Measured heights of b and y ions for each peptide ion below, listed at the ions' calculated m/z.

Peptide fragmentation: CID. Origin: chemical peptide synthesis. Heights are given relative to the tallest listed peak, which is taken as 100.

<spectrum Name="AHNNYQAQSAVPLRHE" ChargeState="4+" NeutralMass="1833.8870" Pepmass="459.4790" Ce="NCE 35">
<data>
  <pt mz="554.2989" intensity="100" ion="y10(2+)"/>
  <pt mz="554.3045" intensity="100" ion="y4"/>
  <pt mz="518.7803" intensity="82" ion="y9(2+)"/>
  <pt mz="364.6592" intensity="47" ion="b6(2+)"/>
  <pt mz="618.3282" intensity="27" ion="y11(2+)"/>
  <pt mz="651.3573" intensity="22" ion="y5"/>
  <pt mz="400.1777" intensity="22" ion="b7(2+)"/>
  <pt mz="326.1823" intensity="19" ion="y5(2+)"/>
  <pt mz="300.6299" intensity="19" ion="b5(2+)"/>
  <pt mz="369.8683" intensity="17" ion="y10(3+)"/>
  <pt mz="600.2525" intensity="13" ion="b5"/>
  <pt mz="411.2350" intensity="11" ion="y7(2+)"/>
  <pt mz="346.1893" intensity="11" ion="y9(3+)"/>
  <pt mz="437.1891" intensity="10" ion="b4"/>
  <pt mz="412.5546" intensity="9" ion="y11(3+)"/>
  <pt mz="728.3110" intensity="9" ion="b6"/>
  <pt mz="375.7165" intensity="8" ion="y6(2+)"/>
  <pt mz="466.9090" intensity="7" ion="y12(3+)"/>
  <pt mz="507.7230" intensity="5" ion="b9(2+)"/>
  <pt mz="799.3482" intensity="3" ion="b7"/>
  <pt mz="441.2205" intensity="3" ion="y3"/>
  <pt mz="543.2416" intensity="2" ion="b10(2+)"/>
  <pt mz="563.2852" intensity="2" ion="b15(3+)"/>
  <pt mz="592.7758" intensity="1" ion="b11(2+)"/>
  <pt mz="209.1033" intensity="1" ion="b2"/>
  <pt mz="464.2070" intensity="1" ion="b8(2+)"/>
  <pt mz="750.4257" intensity="1" ion="y6"/>
  <pt mz="285.1194" intensity="1" ion="y2"/>
  <pt mz="148.0604" intensity="1" ion="y1"/>
  <pt mz="323.1462" intensity="1" ion="b3"/>
  <pt mz="185.4397" intensity="1" ion="y4(3+)"/>
  <pt mz="303.5031" intensity="1" ion="y8(3+)"/>
  <pt mz="821.4628" intensity="1" ion="y7"/>
  <pt mz="641.3022" intensity="1" ion="b12(2+)"/>
  <pt mz="277.6559" intensity="1" ion="y4(2+)"/>
  <pt mz="908.4948" intensity="1" ion="y8"/>
  <pt mz="699.8599" intensity="1" ion="y12(2+)"/>
  <pt mz="221.1139" intensity="1" ion="y3(2+)"/>
  <pt mz="219.0982" intensity="1" ion="b4(2+)"/>
  <pt mz="274.4925" intensity="1" ion="y7(3+)"/>
  <pt mz="927.4067" intensity="1" ion="b8"/>
  <pt mz="143.0633" intensity="1" ion="y2(2+)"/>
  <pt mz="1085.4760" intensity="1" ion="b10"/>
  <pt mz="162.0768" intensity="1" ion="b3(2+)"/>
  <pt mz="775.8948" intensity="1" ion="b14(2+)"/>
  <pt mz="1036.5535" intensity="1" ion="y9"/>
</data>
</spectrum>

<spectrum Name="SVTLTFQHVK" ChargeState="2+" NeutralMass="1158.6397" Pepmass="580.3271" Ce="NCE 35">
<data>
  <pt mz="487.2769" intensity="100" ion="y8(2+)"/>
  <pt mz="759.4148" intensity="72" ion="y6"/>
  <pt mz="973.5466" intensity="39" ion="y8"/>
  <pt mz="658.3671" intensity="36" ion="y5"/>
  <pt mz="872.4988" intensity="23" ion="y7"/>
  <pt mz="383.2401" intensity="20" ion="y3"/>
  <pt mz="1013.5414" intensity="17" ion="b9"/>
  <pt mz="288.1554" intensity="12" ion="b3"/>
  <pt mz="511.2987" intensity="10" ion="y4"/>
  <pt mz="187.1077" intensity="10" ion="b2"/>
  <pt mz="436.7531" intensity="7" ion="y7(2+)"/>
  <pt mz="914.4730" intensity="7" ion="b8"/>
  <pt mz="380.2110" intensity="6" ion="y6(2+)"/>
  <pt mz="536.8111" intensity="4" ion="y9(2+)"/>
  <pt mz="502.2871" intensity="4" ion="b5"/>
  <pt mz="246.1812" intensity="4" ion="y2"/>
  <pt mz="401.2395" intensity="3" ion="b4"/>
  <pt mz="777.4141" intensity="1" ion="b7"/>
  <pt mz="649.3555" intensity="1" ion="b6"/>
  <pt mz="507.2744" intensity="1" ion="b9(2+)"/>
  <pt mz="1072.6150" intensity="1" ion="y9"/>
</data>
</spectrum>

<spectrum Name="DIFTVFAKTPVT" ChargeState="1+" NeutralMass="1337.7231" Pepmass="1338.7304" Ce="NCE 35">
<data>
  <pt mz="1023.5510" intensity="100" ion="b9"/>
  <pt mz="1219.6721" intensity="19" ion="b11"/>
  <pt mz="794.4083" intensity="14" ion="b7"/>
  <pt mz="723.3712" intensity="6" ion="b6"/>
  <pt mz="922.5033" intensity="6" ion="b8"/>
  <pt mz="545.3293" intensity="3" ion="y5"/>
  <pt mz="576.3028" intensity="3" ion="b5"/>
  <pt mz="763.4349" intensity="3" ion="y7"/>
  <pt mz="1223.7035" intensity="2" ion="y11"/>
  <pt mz="1120.6038" intensity="2" ion="b10"/>
  <pt mz="616.3665" intensity="2" ion="y6"/>
  <pt mz="477.2344" intensity="1" ion="b4"/>
  <pt mz="1110.6194" intensity="1" ion="y10"/>
  <pt mz="963.5510" intensity="1" ion="y9"/>
  <pt mz="417.2344" intensity="1" ion="y4"/>
  <pt mz="862.5033" intensity="1" ion="y8"/>
  <pt mz="376.1867" intensity="1" ion="b3"/>
</data>
</spectrum>

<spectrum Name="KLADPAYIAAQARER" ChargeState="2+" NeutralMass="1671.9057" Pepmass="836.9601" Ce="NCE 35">
<data>
  <pt mz="623.3386" intensity="100" ion="y11(2+)"/>
  <pt mz="1245.6698" intensity="3" ion="y11"/>
  <pt mz="772.9126" intensity="2" ion="y14(2+)"/>
  <pt mz="428.2504" intensity="2" ion="b4"/>
  <pt mz="680.8521" intensity="1" ion="y12(2+)"/>
  <pt mz="1498.8013" intensity="1" ion="b14"/>
  <pt mz="801.4326" intensity="1" ion="y7"/>
  <pt mz="759.4036" intensity="1" ion="b7"/>
  <pt mz="716.3706" intensity="1" ion="y13(2+)"/>
  <pt mz="539.2936" intensity="1" ion="y9(2+)"/>
  <pt mz="730.3954" intensity="1" ion="y6"/>
  <pt mz="914.5167" intensity="1" ion="y8"/>
  <pt mz="1014.5618" intensity="1" ion="b10"/>
  <pt mz="659.3583" intensity="1" ion="y5"/>
  <pt mz="685.3830" intensity="1" ion="b13(2+)"/>
  <pt mz="872.4876" intensity="1" ion="b8"/>
  <pt mz="1077.5800" intensity="1" ion="y9"/>
  <pt mz="531.2997" intensity="1" ion="y4"/>
  <pt mz="401.2199" intensity="1" ion="y7(2+)"/>
  <pt mz="304.1616" intensity="1" ion="y2"/>
  <pt mz="596.3402" intensity="1" ion="b6"/>
  <pt mz="943.5247" intensity="1" ion="b9"/>
  <pt mz="1213.6576" intensity="1" ion="b12"/>
  <pt mz="313.2234" intensity="1" ion="b3"/>
  <pt mz="460.2627" intensity="1" ion="y3"/>
  <pt mz="472.2660" intensity="1" ion="b9(2+)"/>
  <pt mz="1142.6205" intensity="1" ion="b11"/>
  <pt mz="1148.6171" intensity="1" ion="y10"/>
  <pt mz="1360.6968" intensity="1" ion="y12"/>
  <pt mz="380.2054" intensity="1" ion="b7(2+)"/>
  <pt mz="1431.7339" intensity="1" ion="y13"/>
  <pt mz="571.8138" intensity="1" ion="b11(2+)"/>
</data>
</spectrum>

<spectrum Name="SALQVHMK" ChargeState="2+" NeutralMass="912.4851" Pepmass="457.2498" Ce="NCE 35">
<data>
  <pt mz="378.2153" intensity="100" ion="y6(2+)"/>
  <pt mz="642.3392" intensity="46" ion="y5"/>
  <pt mz="514.2806" intensity="39" ion="y4"/>
  <pt mz="755.4233" intensity="37" ion="y6"/>
  <pt mz="400.2191" intensity="30" ion="b4"/>
  <pt mz="636.3464" intensity="25" ion="b6"/>
  <pt mz="415.2122" intensity="24" ion="y3"/>
  <pt mz="278.1533" intensity="22" ion="y2"/>
  <pt mz="767.3868" intensity="21" ion="b7"/>
  <pt mz="413.7338" intensity="16" ion="y7(2+)"/>
  <pt mz="272.1605" intensity="14" ion="b3"/>
  <pt mz="159.0764" intensity="13" ion="b2"/>
  <pt mz="147.1128" intensity="13" ion="y1"/>
  <pt mz="499.2875" intensity="7" ion="b5"/>
  <pt mz="384.1971" intensity="5" ion="b7(2+)"/>
  <pt mz="321.6732" intensity="4" ion="y5(2+)"/>
</data>
</spectrum>

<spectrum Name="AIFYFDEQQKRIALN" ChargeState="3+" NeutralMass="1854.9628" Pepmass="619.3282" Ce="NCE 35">
<data>
  <pt mz="836.4281" intensity="100" ion="y13(2+)"/>
  <pt mz="762.8939" intensity="21" ion="y12(2+)"/>
  <pt mz="681.3622" intensity="21" ion="y11(2+)"/>
  <pt mz="862.4620" intensity="15" ion="b14(2+)"/>
  <pt mz="805.9199" intensity="13" ion="b13(2+)"/>
  <pt mz="607.8280" intensity="7" ion="y10(2+)"/>
  <pt mz="332.1969" intensity="5" ion="b3"/>
  <pt mz="770.4014" intensity="4" ion="b12(2+)"/>
  <pt mz="495.2602" intensity="4" ion="b4"/>
  <pt mz="185.1284" intensity="3" ion="b2"/>
  <pt mz="550.3146" intensity="3" ion="y9(2+)"/>
  <pt mz="713.8593" intensity="3" ion="b11(2+)"/>
  <pt mz="714.4621" intensity="3" ion="y6"/>
  <pt mz="586.3671" intensity="2" ion="y5"/>
  <pt mz="642.3286" intensity="1" ion="b5"/>
  <pt mz="485.7932" intensity="1" ion="y8(2+)"/>
  <pt mz="246.1448" intensity="1" ion="y2"/>
  <pt mz="757.3555" intensity="1" ion="b6"/>
  <pt mz="430.2660" intensity="1" ion="y4"/>
  <pt mz="892.9702" intensity="1" ion="y14(2+)"/>
  <pt mz="317.1819" intensity="1" ion="y3"/>
  <pt mz="886.3981" intensity="1" ion="b7"/>
  <pt mz="635.8088" intensity="1" ion="b10(2+)"/>
  <pt mz="842.5207" intensity="1" ion="y7"/>
  <pt mz="1014.4567" intensity="1" ion="b8"/>
  <pt mz="1142.5153" intensity="1" ion="b9"/>
  <pt mz="970.5792" intensity="1" ion="y8"/>
  <pt mz="1099.6218" intensity="1" ion="y9"/>
</data>
</spectrum>

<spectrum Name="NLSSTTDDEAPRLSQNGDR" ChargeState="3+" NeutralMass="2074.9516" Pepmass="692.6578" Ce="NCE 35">
<data>
  <pt mz="924.9196" intensity="100" ion="y17(2+)"/>
  <pt mz="881.4036" intensity="24" ion="y16(2+)"/>
  <pt mz="837.8875" intensity="8" ion="y15(2+)"/>
  <pt mz="787.3637" intensity="7" ion="y14(2+)"/>
  <pt mz="228.1343" intensity="6" ion="b2"/>
  <pt mz="521.7731" intensity="4" ion="y9(2+)"/>
  <pt mz="736.8398" intensity="2" ion="y13(2+)"/>
  <pt mz="621.8129" intensity="2" ion="y11(2+)"/>
  <pt mz="679.3264" intensity="2" ion="y12(2+)"/>
  <pt mz="557.2916" intensity="2" ion="y10(2+)"/>
  <pt mz="315.1663" intensity="1" ion="b3"/>
  <pt mz="402.1983" intensity="1" ion="b4"/>
  <pt mz="865.4030" intensity="1" ion="b16(2+)"/>
  <pt mz="1034.4272" intensity="1" ion="b10"/>
  <pt mz="676.3009" intensity="1" ion="y6"/>
  <pt mz="503.2460" intensity="1" ion="b5"/>
  <pt mz="644.2942" intensity="1" ion="b12(2+)"/>
  <pt mz="461.2103" intensity="1" ion="y4"/>
  <pt mz="963.3901" intensity="1" ion="b9"/>
  <pt mz="347.1674" intensity="1" ion="y3"/>
  <pt mz="834.3476" intensity="1" ion="b8"/>
  <pt mz="473.2467" intensity="1" ion="y8(2+)"/>
  <pt mz="604.2937" intensity="1" ion="b6"/>
  <pt mz="744.3522" intensity="1" ion="b14(2+)"/>
  <pt mz="395.1961" intensity="1" ion="y7(2+)"/>
  <pt mz="719.3206" intensity="1" ion="b7"/>
  <pt mz="945.4861" intensity="1" ion="y8"/>
  <pt mz="1113.5759" intensity="1" ion="y10"/>
  <pt mz="295.1381" intensity="1" ion="y5(2+)"/>
  <pt mz="981.4616" intensity="1" ion="y18(2+)"/>
  <pt mz="290.1459" intensity="1" ion="y2"/>
  <pt mz="589.2689" intensity="1" ion="y5"/>
  <pt mz="1674.7678" intensity="1" ion="y15"/>
  <pt mz="893.9138" intensity="1" ion="b17(2+)"/>
  <pt mz="338.6541" intensity="1" ion="y6(2+)"/>
  <pt mz="1242.6185" intensity="1" ion="y11"/>
  <pt mz="789.3849" intensity="1" ion="y7"/>
</data>
</spectrum>

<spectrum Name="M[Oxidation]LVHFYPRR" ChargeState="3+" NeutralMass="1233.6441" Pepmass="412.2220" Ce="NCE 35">
<data>
  <pt mz="487.7696" intensity="100" ion="y7(2+)"/>
  <pt mz="438.2354" intensity="62" ion="y6(2+)"/>
  <pt mz="544.3116" intensity="31" ion="y8(2+)"/>
  <pt mz="369.7059" intensity="25" ion="y5(2+)"/>
  <pt mz="360.1952" intensity="13" ion="b3"/>
  <pt mz="261.1267" intensity="10" ion="b2"/>
  <pt mz="296.1717" intensity="8" ion="y4(2+)"/>
  <pt mz="428.2728" intensity="8" ion="y3"/>
  <pt mz="530.7735" intensity="5" ion="b8(2+)"/>
  <pt mz="175.1190" intensity="5" ion="y1"/>
  <pt mz="497.2541" intensity="4" ion="b4"/>
  <pt mz="214.6400" intensity="3" ion="y3(2+)"/>
  <pt mz="591.3362" intensity="2" ion="y4"/>
  <pt mz="644.3225" intensity="2" ion="b5"/>
  <pt mz="738.4045" intensity="1" ion="y5"/>
  <pt mz="249.1307" intensity="1" ion="b4(2+)"/>
  <pt mz="331.2201" intensity="1" ion="y2"/>
  <pt mz="807.3858" intensity="1" ion="b6"/>
  <pt mz="166.1137" intensity="1" ion="y2(2+)"/>
  <pt mz="322.6649" intensity="1" ion="b5(2+)"/>
  <pt mz="904.4386" intensity="1" ion="b7"/>
</data>
</spectrum>

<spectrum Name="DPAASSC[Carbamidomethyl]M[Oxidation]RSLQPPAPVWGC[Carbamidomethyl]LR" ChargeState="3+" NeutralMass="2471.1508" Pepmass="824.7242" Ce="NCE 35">
<data>
  <pt mz="576.8028" intensity="100" ion="y10(2+)"/>
  <pt mz="660.7872" intensity="52" ion="b12(2+)"/>
  <pt mz="1152.5983" intensity="45" ion="y10"/>
  <pt mz="1320.5671" intensity="36" ion="b12"/>
  <pt mz="793.3585" intensity="13" ion="b15(2+)"/>
  <pt mz="1059.5057" intensity="13" ion="y18(2+)"/>
  <pt mz="887.4556" intensity="12" ion="y7"/>
  <pt mz="1149.5269" intensity="10" ion="b21(2+)"/>
  <pt mz="709.3136" intensity="10" ion="b13(2+)"/>
  <pt mz="1055.5455" intensity="9" ion="y9"/>
  <pt mz="596.7579" intensity="7" ion="b11(2+)"/>
  <pt mz="1095.0243" intensity="7" ion="y19(2+)"/>
  <pt mz="1192.5085" intensity="6" ion="b11"/>
  <pt mz="757.8400" intensity="6" ion="b14(2+)"/>
  <pt mz="1015.9897" intensity="5" ion="y17(2+)"/>
  <pt mz="1130.5428" intensity="5" ion="y20(2+)"/>
  <pt mz="992.3925" intensity="5" ion="b9"/>
  <pt mz="691.3344" intensity="5" ion="y5"/>
  <pt mz="984.4587" intensity="4" ion="b18(2+)"/>
  <pt mz="958.4927" intensity="4" ion="y8"/>
  <pt mz="891.4191" intensity="4" ion="b17(2+)"/>
  <pt mz="790.4028" intensity="3" ion="y6"/>
  <pt mz="689.2559" intensity="3" ion="b7"/>
  <pt mz="540.2159" intensity="3" ion="b10(2+)"/>
  <pt mz="892.4584" intensity="3" ion="y15(2+)"/>
  <pt mz="505.2551" intensity="3" ion="y4"/>
  <pt mz="841.8849" intensity="3" ion="b16(2+)"/>
  <pt mz="1079.4244" intensity="3" ion="b10"/>
  <pt mz="355.1612" intensity="3" ion="b4"/>
  <pt mz="442.1932" intensity="3" ion="b5"/>
  <pt mz="528.2764" intensity="2" ion="y9(2+)"/>
  <pt mz="529.2253" intensity="2" ion="b6"/>
  <pt mz="444.2314" intensity="2" ion="y7(2+)"/>
  <pt mz="640.8320" intensity="2" ion="y11(2+)"/>
  <pt mz="1280.6569" intensity="2" ion="y11"/>
  <pt mz="697.3741" intensity="2" ion="y12(2+)"/>
  <pt mz="284.1241" intensity="2" ion="b3"/>
  <pt mz="479.7500" intensity="1" ion="y8(2+)"/>
  <pt mz="496.6999" intensity="1" ion="b9(2+)"/>
  <pt mz="836.2913" intensity="1" ion="b8"/>
  <pt mz="818.9407" intensity="1" ion="y14(2+)"/>
  <pt mz="448.2337" intensity="1" ion="y3"/>
  <pt mz="395.7051" intensity="1" ion="y6(2+)"/>
  <pt mz="288.2030" intensity="1" ion="y2"/>
  <pt mz="1393.7408" intensity="1" ion="y12"/>
  <pt mz="253.1312" intensity="1" ion="y4(2+)"/>
  <pt mz="1585.7097" intensity="1" ion="b15"/>
  <pt mz="1417.6199" intensity="1" ion="b13"/>
</data>
</spectrum>

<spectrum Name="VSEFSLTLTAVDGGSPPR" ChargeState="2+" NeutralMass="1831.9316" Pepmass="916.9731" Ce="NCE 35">
<data>
  <pt mz="369.2245" intensity="100" ion="y3"/>
  <pt mz="1464.7217" intensity="84" ion="b15"/>
  <pt mz="956.4796" intensity="79" ion="y10"/>
  <pt mz="685.3264" intensity="65" ion="y7"/>
  <pt mz="784.3948" intensity="58" ion="y8"/>
  <pt mz="855.4319" intensity="57" ion="y9"/>
  <pt mz="1170.6113" intensity="37" ion="y12"/>
  <pt mz="570.2994" intensity="37" ion="y6"/>
  <pt mz="877.4666" intensity="34" ion="b8"/>
  <pt mz="1069.5636" intensity="31" ion="y11"/>
  <pt mz="1148.6198" intensity="26" ion="b11"/>
  <pt mz="456.2565" intensity="24" ion="y4"/>
  <pt mz="1263.6467" intensity="18" ion="b12"/>
  <pt mz="1377.6897" intensity="15" ion="b14"/>
  <pt mz="1049.5514" intensity="15" ion="b10"/>
  <pt mz="978.5142" intensity="12" ion="b9"/>
  <pt mz="513.2780" intensity="11" ion="y5"/>
  <pt mz="1283.6954" intensity="10" ion="y13"/>
  <pt mz="663.3348" intensity="10" ion="b6"/>
  <pt mz="1370.7274" intensity="8" ion="y14"/>
  <pt mz="764.3825" intensity="6" ion="b7"/>
  <pt mz="1320.6682" intensity="4" ion="b13"/>
  <pt mz="272.1717" intensity="3" ion="y2"/>
  <pt mz="1561.7744" intensity="3" ion="b16"/>
  <pt mz="550.2507" intensity="3" ion="b5"/>
  <pt mz="1658.8271" intensity="3" ion="b17"/>
  <pt mz="642.3513" intensity="3" ion="y13(2+)"/>
  <pt mz="463.2187" intensity="3" ion="b4"/>
  <pt mz="535.2855" intensity="2" ion="y11(2+)"/>
  <pt mz="759.4016" intensity="2" ion="y15(2+)"/>
  <pt mz="867.4388" intensity="2" ion="y17(2+)"/>
  <pt mz="316.1503" intensity="2" ion="b3"/>
  <pt mz="1517.7958" intensity="2" ion="y15"/>
  <pt mz="428.2196" intensity="1" ion="y9(2+)"/>
  <pt mz="1646.8384" intensity="1" ion="y16"/>
</data>
</spectrum>

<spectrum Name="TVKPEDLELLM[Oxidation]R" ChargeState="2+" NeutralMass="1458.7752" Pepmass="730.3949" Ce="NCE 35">
<data>
  <pt mz="1131.5714" intensity="100" ion="y9"/>
  <pt mz="630.3369" intensity="80" ion="y10(2+)"/>
  <pt mz="677.3651" intensity="14" ion="y5"/>
  <pt mz="790.4492" intensity="13" ion="y6"/>
  <pt mz="670.3406" intensity="8" ion="b6"/>
  <pt mz="566.2894" intensity="5" ion="y9(2+)"/>
  <pt mz="548.3225" intensity="5" ion="y4"/>
  <pt mz="905.4761" intensity="4" ion="y7"/>
  <pt mz="1259.6664" intensity="3" ion="y10"/>
  <pt mz="912.4673" intensity="3" ion="b8"/>
  <pt mz="1034.5187" intensity="3" ion="y8"/>
  <pt mz="329.2183" intensity="2" ion="b3"/>
  <pt mz="435.2384" intensity="2" ion="y3"/>
  <pt mz="783.4247" intensity="2" ion="b7"/>
  <pt mz="555.3137" intensity="1" ion="b5"/>
  <pt mz="1025.5514" intensity="1" ion="b9"/>
  <pt mz="1138.6354" intensity="1" ion="b10"/>
  <pt mz="322.1544" intensity="1" ion="y2"/>
  <pt mz="1285.6708" intensity="1" ion="b11"/>
  <pt mz="679.8710" intensity="1" ion="y11(2+)"/>
  <pt mz="426.2711" intensity="1" ion="b4"/>
  <pt mz="453.2417" intensity="1" ion="y7(2+)"/>
  <pt mz="643.3391" intensity="1" ion="b11(2+)"/>
  <pt mz="513.2793" intensity="1" ion="b9(2+)"/>
  <pt mz="392.2160" intensity="1" ion="b7(2+)"/>
</data>
</spectrum>